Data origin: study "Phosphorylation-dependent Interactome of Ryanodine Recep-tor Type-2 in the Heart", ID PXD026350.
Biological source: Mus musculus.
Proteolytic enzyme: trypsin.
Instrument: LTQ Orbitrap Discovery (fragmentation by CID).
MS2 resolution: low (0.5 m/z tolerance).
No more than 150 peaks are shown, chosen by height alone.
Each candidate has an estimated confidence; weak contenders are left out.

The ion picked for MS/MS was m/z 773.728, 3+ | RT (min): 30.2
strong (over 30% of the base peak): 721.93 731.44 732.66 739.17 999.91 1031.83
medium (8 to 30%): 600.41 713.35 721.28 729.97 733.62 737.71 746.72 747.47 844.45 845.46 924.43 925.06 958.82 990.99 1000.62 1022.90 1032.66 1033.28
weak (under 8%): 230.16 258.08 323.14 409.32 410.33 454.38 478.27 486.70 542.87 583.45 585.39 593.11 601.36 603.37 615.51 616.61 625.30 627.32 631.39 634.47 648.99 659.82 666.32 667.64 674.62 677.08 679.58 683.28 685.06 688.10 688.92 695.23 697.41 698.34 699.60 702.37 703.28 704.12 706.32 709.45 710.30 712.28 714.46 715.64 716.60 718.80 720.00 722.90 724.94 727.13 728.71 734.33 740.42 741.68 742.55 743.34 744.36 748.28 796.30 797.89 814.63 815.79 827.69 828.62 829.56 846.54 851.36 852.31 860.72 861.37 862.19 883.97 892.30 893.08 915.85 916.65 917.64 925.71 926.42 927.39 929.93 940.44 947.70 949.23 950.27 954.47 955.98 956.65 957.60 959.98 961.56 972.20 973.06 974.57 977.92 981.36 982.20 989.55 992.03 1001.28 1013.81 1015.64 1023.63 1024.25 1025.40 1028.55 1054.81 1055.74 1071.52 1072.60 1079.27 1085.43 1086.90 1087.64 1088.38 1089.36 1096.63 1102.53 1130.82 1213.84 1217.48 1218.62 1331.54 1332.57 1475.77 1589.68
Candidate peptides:
- (cam)-TVTIKEDQVM(ox)QQNPPKFDK	uncertain
Peak assignments: b_2 at 258.08; y_3 at 409.32; y_3 isotope at 410.33; b_5 at 600.41; b_5 isotope at 601.36; y_5 at 634.47; y_6-H2O at 713.35; y_18^3 at 721.28; y_6 at 731.44; b_12^2 at 737.71; b_7 at 844.45; y_7 at 845.46; y_7 isotope at 846.54; y_15^2 at 924.43; y_17-H2O^2 or y_17-NH3^2 at 1022.90; y_17^2 at 1031.83; b_9 at 1071.52; b_9 isotope at 1072.60; y_12 at 1475.77